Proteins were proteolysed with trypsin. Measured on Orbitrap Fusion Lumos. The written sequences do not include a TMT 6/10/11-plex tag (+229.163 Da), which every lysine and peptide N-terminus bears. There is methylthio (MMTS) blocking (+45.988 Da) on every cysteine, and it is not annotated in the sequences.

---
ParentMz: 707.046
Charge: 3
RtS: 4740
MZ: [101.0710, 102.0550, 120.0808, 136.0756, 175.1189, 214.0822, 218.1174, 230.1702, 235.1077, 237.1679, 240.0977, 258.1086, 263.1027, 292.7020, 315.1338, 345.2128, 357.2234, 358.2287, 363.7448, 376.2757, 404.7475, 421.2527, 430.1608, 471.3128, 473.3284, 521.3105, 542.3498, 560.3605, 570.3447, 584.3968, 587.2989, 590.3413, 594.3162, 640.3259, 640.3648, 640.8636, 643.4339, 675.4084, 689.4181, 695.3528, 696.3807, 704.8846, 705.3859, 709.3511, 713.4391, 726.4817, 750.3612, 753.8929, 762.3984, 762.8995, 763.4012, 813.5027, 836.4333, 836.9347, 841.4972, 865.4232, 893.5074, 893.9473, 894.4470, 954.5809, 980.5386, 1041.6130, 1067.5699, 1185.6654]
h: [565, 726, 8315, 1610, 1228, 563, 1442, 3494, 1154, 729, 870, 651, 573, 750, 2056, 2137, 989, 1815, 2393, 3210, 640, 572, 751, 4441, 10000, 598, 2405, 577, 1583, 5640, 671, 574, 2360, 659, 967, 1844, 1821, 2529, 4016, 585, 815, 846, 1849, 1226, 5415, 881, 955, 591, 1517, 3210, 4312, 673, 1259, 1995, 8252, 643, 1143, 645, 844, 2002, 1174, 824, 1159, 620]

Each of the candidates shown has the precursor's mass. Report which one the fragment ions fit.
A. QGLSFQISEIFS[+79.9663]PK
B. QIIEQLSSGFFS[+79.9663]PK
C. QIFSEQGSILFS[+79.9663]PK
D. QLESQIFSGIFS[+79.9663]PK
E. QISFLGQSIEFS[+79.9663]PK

Answer: B (QIIEQLSSGFFS[+79.9663]PK).

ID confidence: almost certain, 99%
Peak identities: 376.2757 y1, 473.3284 y2, 237.1679 y2++, 640.3259 y3, 358.2287 b1, 471.3128 b2, 584.3968 b3, 713.4391 b4, 841.4972 b5, 954.5809 b6, 1041.6130 b7, 1185.6654 b9, 542.3498 y3-H3PO4, 689.4181 y4-H3PO4, 345.2128 y4-H3PO4++, 893.5074 y6-H3PO4, 980.5386 y7-H3PO4, 1067.5699 y8-H3PO4, 813.5027 a5, 240.0977 int(EQ-H2O), 258.1086 int(EQ), 101.0710 immonium Q, 102.0550 immonium E, 120.0808 immonium F, 230.1702 intact tag